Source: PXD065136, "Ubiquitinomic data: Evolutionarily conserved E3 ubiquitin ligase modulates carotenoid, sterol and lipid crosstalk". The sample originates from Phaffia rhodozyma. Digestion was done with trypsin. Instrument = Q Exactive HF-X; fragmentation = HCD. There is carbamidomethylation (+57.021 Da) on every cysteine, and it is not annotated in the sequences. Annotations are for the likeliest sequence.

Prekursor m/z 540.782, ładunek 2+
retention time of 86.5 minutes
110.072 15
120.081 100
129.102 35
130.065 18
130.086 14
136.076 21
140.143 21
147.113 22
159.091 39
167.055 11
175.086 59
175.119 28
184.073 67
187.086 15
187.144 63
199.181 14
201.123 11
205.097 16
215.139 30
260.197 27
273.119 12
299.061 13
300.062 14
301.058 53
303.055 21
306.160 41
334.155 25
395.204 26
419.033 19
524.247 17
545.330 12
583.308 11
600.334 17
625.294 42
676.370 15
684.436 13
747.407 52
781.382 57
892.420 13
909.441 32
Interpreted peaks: 147.113 [y1] | 260.197 [y2] | 545.330 [y5] | 676.370 [y6] | 747.407 [y7] | 334.155 [b2] | 129.102 [y1-18] | 130.086 [y1-17] | 306.160 [a2] | 120.081 [immonium F] | 159.091 [immonium W]
Ranked matches: {"FWAMIGDIK": 0.99}
Formula: C52H77N11O12S
Species: Phaffia rhodozyma
Precursor neutral mass: 1079.549 Da
Order taken from the database: F1-W2, I5-D7